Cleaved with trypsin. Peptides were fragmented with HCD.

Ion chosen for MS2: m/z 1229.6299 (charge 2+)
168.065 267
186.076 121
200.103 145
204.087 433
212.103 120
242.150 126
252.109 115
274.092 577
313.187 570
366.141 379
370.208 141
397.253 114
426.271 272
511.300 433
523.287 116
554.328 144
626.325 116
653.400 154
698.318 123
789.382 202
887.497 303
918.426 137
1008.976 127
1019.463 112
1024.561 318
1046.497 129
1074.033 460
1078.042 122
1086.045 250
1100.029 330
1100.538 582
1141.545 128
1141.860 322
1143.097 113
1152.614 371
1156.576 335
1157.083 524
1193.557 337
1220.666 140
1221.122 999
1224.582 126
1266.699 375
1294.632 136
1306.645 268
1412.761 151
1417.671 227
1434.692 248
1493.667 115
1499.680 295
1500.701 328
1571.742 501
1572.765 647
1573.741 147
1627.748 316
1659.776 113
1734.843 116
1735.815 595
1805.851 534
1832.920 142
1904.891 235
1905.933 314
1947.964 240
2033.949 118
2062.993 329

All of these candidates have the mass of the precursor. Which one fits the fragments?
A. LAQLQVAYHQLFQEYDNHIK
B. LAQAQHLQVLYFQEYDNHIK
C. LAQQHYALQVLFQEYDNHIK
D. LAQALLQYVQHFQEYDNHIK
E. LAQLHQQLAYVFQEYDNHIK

Answer: A
Matched b and y ions: 25 for A, 13 for B, 15 for C, 13 for D and 14 for E.

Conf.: high
Fragment matches: 397.253 = y3 | 511.300 = y4 | 626.325 = y5 | 789.382 = y6 | 918.426 = y7 | 1046.497 = y8 | 1193.557 = y9 | 1306.645 = y10 | 1434.692 = y11 | 1571.742 = y12 | 1734.843 = y13 | 1805.851 = y14 | 1904.891 = y15 | 313.187 = b3 | 426.271 = b4 | 554.328 = b5 | 653.400 = b6 | 887.497 = b8 | 1024.561 = b9 | 1152.614 = b10 | 1412.761 = b12 | 1832.920 = b15 | 1947.964 = b16 | 1100.029 = b18^2 | 1156.576 = b19^2 | 1417.671 = y11-17 | 1221.122 = p-17^2 | 200.103 = internal AQ | 242.150 = internal QL | 252.109 = internal NH | 370.208 = internal QLQ | 1100.538 = b18^2 13C | 1157.083 = b19^2 13C